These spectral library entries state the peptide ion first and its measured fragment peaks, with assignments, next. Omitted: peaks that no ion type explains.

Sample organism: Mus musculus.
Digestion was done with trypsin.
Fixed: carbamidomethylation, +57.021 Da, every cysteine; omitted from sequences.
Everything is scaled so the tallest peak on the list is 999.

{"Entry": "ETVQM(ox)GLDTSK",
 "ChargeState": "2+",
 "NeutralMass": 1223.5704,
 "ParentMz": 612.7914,
 "peak_list": [[101.071,319,"imm Q"],[102.055,247,"a1"],[129.102,909,"y1-H2O"],[130.086,290,"y1-NH3"],[147.113,682,"y1"],[203.103,258,"a2"],[213.087,701,"b2-H2O"],[231.098,314,"b2"],[234.145,456,"y2"],[312.155,354,"b3-H2O"],[333.121,154,"QM(ox)G internal"],[335.192,554,"y3"],[439.208,348,"y8-H2O^2+"],[440.220,183,"b4-H2O"],[448.215,362,"y8^2+"],[450.221,416,"y4"],[620.326,999,"y6"],[703.359,367,"y7-CH4SO"],[767.360,835,"y7"],[831.418,196,"y8-CH4SO"],[878.392,578,"y8-NH3"],[895.426,306,"y8"],[930.485,160,"y9-CH4SO"],[994.494,162,"y9"]]}
P(correct): 0.99

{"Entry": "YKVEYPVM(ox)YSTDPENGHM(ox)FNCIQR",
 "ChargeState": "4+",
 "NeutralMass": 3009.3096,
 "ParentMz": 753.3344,
 "peak_list": [[110.071,91,"imm H"],[136.076,999,"imm Y"],[175.119,270,"y1"],[292.164,184,"b2"],[303.177,90,"y2"],[344.164,257,"PVM(ox) internal"],[390.700,237,"b6^2+"],[392.180,124,"VEY internal"],[507.227,221,"YPVM(ox) internal"],[513.750,99,"b8^2+"],[520.277,146,"b4"],[576.296,106,"y4"],[646.784,87,"y10^2+"],[647.283,88,"y10^2+ 13C"],[683.339,415,"b5"],[690.333,134,"y5"],[727.832,567,"y12-CH4SO^2+"],[751.315,138,"y12-NH3^2+"],[759.831,768,"y12^2+"],[760.332,889,"y12^2+ 13C"],[780.397,88,"b6"],[817.342,85,"y13^2+"],[817.841,104,"y13^2+ 13C"],[837.402,188,"y6"],[867.870,115,"y14^2+"],[868.368,168,"y14^2+ 13C"],[879.466,289,"b7"],[911.385,125,"y15^2+"],[911.885,207,"y15^2+ 13C"],[920.444,192,"y7-CH4SO"],[984.432,170,"y7"],[992.917,142,"y16^2+"],[993.418,237,"y16^2+ 13C"],[1026.488,145,"b8"]]}
P(correct): 0.99

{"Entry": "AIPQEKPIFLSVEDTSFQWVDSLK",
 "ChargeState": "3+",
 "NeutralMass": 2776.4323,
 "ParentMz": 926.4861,
 "peak_list": [[101.072,101,"imm Q"],[120.081,656,"imm F"],[129.102,338,"y1-H2O"],[130.086,152,"y1-NH3"],[147.113,317,"y1"],[157.133,999,"a2"],[159.091,247,"imm W"],[159.113,194,"SV-CO internal"],[183.149,158,"IP-CO internal"],[185.128,295,"b2"],[187.107,209,"SV internal"],[201.123,106,"LS internal"],[211.144,135,"IP internal"],[226.119,599,"PQ internal"],[325.186,104,"b6-H2O^2+"],[347.229,320,"y3"],[355.161,363,"PQE internal"],[358.212,137,"PIF internal"],[462.257,579,"y4"],[483.256,380,"PQEK internal"],[561.324,582,"y5"],[693.391,258,"PQEKPI internal"],[747.404,629,"y6"],[858.434,212,"y7-NH3"],[875.463,390,"y7"],[1022.535,650,"y8"],[1024.573,119,"b9"],[1109.562,570,"y9"],[1210.606,356,"y10"],[1297.158,132,"y22^2+"],[1325.638,451,"y11"],[1436.660,142,"y12-H2O"],[1454.682,398,"y12"],[1553.757,116,"y13"],[1640.772,131,"y14"]]}
P(correct): 0.99

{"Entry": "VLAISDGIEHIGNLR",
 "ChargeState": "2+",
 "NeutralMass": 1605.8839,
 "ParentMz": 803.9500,
 "peak_list": [[110.072,254,"imm H"],[175.119,999,"y1"],[185.165,537,"a2"],[213.160,849,"b2"],[284.196,883,"b3"],[459.267,442,"y4"],[709.408,278,"y6"],[838.451,313,"y7"],[1008.562,296,"y9"],[1009.565,302,"y9 13C"],[1210.620,711,"y11"]]}
P(correct): 0.99